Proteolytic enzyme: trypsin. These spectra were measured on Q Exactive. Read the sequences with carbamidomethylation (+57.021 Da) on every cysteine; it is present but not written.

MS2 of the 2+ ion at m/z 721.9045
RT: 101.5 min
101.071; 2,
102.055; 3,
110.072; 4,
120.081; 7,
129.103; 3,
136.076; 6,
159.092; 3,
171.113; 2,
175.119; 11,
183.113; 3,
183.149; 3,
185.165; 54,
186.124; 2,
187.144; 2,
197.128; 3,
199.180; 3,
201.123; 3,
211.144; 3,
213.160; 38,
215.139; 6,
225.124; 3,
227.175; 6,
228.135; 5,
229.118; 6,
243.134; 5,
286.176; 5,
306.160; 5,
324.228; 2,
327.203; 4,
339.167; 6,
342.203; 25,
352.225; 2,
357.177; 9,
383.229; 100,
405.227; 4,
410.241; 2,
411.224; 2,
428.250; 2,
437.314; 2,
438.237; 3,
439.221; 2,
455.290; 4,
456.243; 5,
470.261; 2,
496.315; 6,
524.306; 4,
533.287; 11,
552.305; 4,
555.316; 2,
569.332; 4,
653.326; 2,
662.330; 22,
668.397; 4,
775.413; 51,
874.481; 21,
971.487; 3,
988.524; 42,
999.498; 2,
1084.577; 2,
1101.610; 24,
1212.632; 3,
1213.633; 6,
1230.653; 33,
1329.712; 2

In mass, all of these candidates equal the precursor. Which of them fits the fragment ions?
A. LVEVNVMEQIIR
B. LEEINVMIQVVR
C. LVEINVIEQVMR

LVEINVIEQVMR, listed as C. Count of matched b and y ions: 7 for A, 3 for B and 16 for C.

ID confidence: 99%
Assignments:
175.119 → y1
306.160 → y2
405.227 → y3
533.287 → y4
662.330 → y5
775.413 → y6
874.481 → y7
988.524 → y8
1101.610 → y9
1230.653 → y10
1329.712 → y11
213.160 → b2
342.203 → b3
455.290 → b4
569.332 → b5
668.397 → b6
1084.577 → y9-NH3
1212.632 → y10-H2O
1213.633 → y10-NH3
552.305 → b5-NH3
185.165 → a2
201.123 → int(VE-CO)
215.139 → int(EI-CO)
225.124 → int(EI-H2O)
228.135 → int(IN)
229.118 → int(VE)
243.134 → int(EI)
327.203 → int(INV)
339.167 → int(EIN-H2O)
357.177 → int(EIN)
456.243 → int(VEIN)
470.261 → int(VIEQ)
101.071 → imm Q
102.055 → imm E